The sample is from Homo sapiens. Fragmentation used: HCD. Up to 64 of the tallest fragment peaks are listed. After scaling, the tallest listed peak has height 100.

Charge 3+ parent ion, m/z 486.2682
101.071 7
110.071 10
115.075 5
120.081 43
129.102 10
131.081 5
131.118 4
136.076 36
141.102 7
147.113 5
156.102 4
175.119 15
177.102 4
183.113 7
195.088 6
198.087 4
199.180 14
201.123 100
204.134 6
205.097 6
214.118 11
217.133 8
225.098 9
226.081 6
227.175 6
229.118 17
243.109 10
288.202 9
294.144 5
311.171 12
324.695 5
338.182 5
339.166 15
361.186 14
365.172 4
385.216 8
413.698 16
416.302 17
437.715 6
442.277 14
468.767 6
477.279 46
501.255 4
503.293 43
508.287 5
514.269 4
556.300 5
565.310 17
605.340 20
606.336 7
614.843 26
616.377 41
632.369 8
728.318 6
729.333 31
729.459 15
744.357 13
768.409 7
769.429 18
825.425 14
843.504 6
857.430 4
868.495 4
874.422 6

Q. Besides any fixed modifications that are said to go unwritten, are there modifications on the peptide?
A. Affirmative: deamidation on N9.

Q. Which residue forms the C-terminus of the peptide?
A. K, lysine.

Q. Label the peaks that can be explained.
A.
imm. H 110.071
imm. F 120.081
y1-H2O 129.102
y1 147.113
a2 201.123
b2 229.118
VHT internal 338.182
VNF internal 361.186
y6++ 385.216
y3 416.302
y8++ 508.287
y9-H2O++ 556.300
y9++ 565.310
y10-NH3++ 606.336
y10++ 614.843
y5 632.369
y6 769.429
b7 825.425
y7 868.495

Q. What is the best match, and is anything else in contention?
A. DIVNFVHTN[Deamidated]LRK
Chance of being right: 0.99
Lower-ranked matches: nothing close

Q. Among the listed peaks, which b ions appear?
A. b2 and b7.

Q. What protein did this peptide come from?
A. Large ribosomal subunit protein uL4 (RPL4, P36578), residues 35 to 46.

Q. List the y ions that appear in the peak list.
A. y1, y3, y5, y6, y7, y8, y9 and y10.